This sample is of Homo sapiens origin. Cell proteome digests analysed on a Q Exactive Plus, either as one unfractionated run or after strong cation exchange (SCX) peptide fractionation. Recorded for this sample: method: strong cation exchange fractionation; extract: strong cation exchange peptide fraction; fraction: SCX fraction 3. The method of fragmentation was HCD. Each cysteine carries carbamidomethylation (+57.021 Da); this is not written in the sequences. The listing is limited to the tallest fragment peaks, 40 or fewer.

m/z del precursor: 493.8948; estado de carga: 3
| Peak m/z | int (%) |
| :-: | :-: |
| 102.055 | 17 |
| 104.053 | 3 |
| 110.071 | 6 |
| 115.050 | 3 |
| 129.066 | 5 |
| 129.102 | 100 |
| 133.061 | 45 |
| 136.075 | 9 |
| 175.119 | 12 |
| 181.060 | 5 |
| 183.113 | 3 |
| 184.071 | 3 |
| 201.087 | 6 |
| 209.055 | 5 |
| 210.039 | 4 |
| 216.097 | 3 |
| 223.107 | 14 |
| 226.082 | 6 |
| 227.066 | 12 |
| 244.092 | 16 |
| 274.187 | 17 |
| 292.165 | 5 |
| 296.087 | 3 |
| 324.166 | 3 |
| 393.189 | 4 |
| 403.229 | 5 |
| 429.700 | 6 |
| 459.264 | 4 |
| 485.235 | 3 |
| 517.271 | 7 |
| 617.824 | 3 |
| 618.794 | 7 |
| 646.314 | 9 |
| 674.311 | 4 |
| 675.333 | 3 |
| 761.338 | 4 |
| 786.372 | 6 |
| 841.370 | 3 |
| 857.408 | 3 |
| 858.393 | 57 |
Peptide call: DQSYKPDENEVR, probability 99%
Modifications: none
Elemental formula: C61H94N18O25
Intensity explained: 47%
Cleavages seen: 8 of 11
Source protein: Bifunctional purine biosynthesis protein ATIC (ATIC, P31939)
Organism: Homo sapiens
Observed mass: 1478.663 Da
Order not shown by the fragments: D1-Q2, S3-K5
Peak labels: 858.393 is y7, 102.055 is immonium E, 274.187 is y2, 244.092 is b2, 227.066 is b2-NH3, 175.119 is y1, 136.075 is immonium Y, 646.314 is y5, 517.271 is y4, 618.794 is y10++, 226.082 is b2-H2O, 429.700 is y7++, 292.165 is int YK, 403.229 is y3, 761.338 is y6, 674.311 is y11-NH3++, 841.370 is y7-NH3, 485.235 is y8-NH3++, 216.097 is a2